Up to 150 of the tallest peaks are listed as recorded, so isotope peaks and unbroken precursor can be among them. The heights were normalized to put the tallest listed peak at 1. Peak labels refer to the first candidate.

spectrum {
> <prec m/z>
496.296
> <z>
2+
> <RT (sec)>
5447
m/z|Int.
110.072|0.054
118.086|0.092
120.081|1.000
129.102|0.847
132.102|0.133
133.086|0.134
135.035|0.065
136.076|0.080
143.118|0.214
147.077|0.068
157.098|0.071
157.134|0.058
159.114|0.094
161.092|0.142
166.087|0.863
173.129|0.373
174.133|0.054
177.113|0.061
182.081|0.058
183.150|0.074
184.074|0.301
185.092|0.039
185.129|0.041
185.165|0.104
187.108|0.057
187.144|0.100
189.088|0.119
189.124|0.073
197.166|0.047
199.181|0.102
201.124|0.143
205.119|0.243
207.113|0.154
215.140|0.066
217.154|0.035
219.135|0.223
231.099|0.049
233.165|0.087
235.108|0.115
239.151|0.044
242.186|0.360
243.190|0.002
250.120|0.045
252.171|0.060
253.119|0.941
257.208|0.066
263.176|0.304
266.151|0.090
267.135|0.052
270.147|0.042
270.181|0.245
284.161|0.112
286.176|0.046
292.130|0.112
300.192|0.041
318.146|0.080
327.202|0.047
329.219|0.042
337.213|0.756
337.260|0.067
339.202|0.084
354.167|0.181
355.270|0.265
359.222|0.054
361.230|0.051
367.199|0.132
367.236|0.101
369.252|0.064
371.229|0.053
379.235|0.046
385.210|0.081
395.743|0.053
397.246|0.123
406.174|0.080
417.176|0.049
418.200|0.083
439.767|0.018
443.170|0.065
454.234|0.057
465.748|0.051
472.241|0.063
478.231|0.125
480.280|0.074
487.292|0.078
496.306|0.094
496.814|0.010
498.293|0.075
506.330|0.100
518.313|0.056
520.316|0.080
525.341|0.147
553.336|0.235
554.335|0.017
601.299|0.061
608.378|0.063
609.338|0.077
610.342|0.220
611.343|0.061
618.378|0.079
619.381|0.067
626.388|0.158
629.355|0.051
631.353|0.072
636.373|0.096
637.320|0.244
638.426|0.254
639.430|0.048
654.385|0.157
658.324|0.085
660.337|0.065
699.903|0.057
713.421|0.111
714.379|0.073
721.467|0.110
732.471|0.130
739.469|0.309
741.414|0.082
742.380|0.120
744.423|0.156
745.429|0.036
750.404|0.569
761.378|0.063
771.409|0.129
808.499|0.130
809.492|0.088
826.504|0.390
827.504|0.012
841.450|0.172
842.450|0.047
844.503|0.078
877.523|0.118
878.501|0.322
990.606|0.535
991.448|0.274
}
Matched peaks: y1 +F at 166.087 | y2 +S at 253.119 | y3 +T at 354.167 | y6 +PSV at 637.320 | y7 +L at 750.404 | y8 +K at 878.501 | b2 +IK at 242.186 | b3 +L at 355.270 | b5^2 +PS at 270.181 | b6 +V at 638.426 | b7 +T at 739.469 | b8 +S at 826.504 | y2-18 at 235.108 | b3-18 at 337.260 | b7-18 at 721.467 | b8-18 at 808.499 | parent-18^2 at 487.292 | internal PSV-18 at 266.151 | internal PSV at 284.161 | internal PSVT at 385.210 | internal LPSV at 397.246 | internal PSVTS at 472.241 | immonium F at 120.081 | b2 13C at 243.190 | b6 13C at 639.430 | b8 13C at 827.504
Candidate peptides: {"IKLPSVTSF": "99%"}
Modifications: none | Elemental formula: C47H78N10O13 | Matched intensity: 37% | Protein's organism: Homo sapiens | Observed mass: 990.577 Da | Stretches of unproven order: P4-S5

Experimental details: The sample was sourced from Homo sapiens. Sample details: material: primary tumor tissue (colon); clinical group: colorectal adenocarcinoma; extract: HLA class I peptides (W6/32 immunoprecipitation). Proteolytic digestion was not part of the sample preparation. Measurements were performed with Orbitrap Ascend as the instrument.